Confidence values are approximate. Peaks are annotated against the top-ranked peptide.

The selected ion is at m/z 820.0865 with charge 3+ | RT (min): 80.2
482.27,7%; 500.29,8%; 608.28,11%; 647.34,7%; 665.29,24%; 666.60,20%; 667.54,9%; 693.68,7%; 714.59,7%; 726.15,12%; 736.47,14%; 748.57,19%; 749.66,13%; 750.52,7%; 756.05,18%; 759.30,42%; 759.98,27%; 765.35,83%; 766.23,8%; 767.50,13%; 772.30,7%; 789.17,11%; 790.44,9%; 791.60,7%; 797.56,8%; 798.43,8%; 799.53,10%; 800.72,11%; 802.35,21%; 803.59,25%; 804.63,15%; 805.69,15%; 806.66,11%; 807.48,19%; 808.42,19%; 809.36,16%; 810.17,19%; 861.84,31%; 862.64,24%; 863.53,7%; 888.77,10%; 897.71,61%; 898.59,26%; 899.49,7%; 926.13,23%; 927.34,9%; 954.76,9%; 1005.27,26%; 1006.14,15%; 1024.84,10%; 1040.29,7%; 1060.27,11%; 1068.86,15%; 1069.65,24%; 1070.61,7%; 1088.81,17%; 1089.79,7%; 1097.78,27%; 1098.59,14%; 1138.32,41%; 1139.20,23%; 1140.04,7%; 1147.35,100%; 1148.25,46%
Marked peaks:
608.28	y7
647.34	y8-H2O
665.29	y8
736.47	y9
748.57	b15++
772.30	b8-H2O
790.44	b8
803.59	b16-H2O++
861.84	b17++
897.71	b18++
926.13	b19++
954.76	b20++
1005.27	b21++ or b11
1097.78	b24++
1138.32	b25-H2O++
1147.35	b25++
Proposed sequence: TIAAAQYASGADIVYQVAGGTGAGVF
How sure: 60%
Neutral mass: 2457.238 Da

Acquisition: The study's record names Streptococcus agalactiae FSL S3-026 and Streptococcus dysgalactiae subsp. equisimilis SK1249. Peptidoglycan digests were filtered (5 kDa) and C18-desalted; gel bands and FASP-digested fractions were trypsin-digested. Nano-LC C18 reversed phase, data-dependent HCD on Q Exactive Plus or Orbitrap Fusion. Protein cleavage by trypsin. Expect fragment mass errors of up to 0.5 m/z.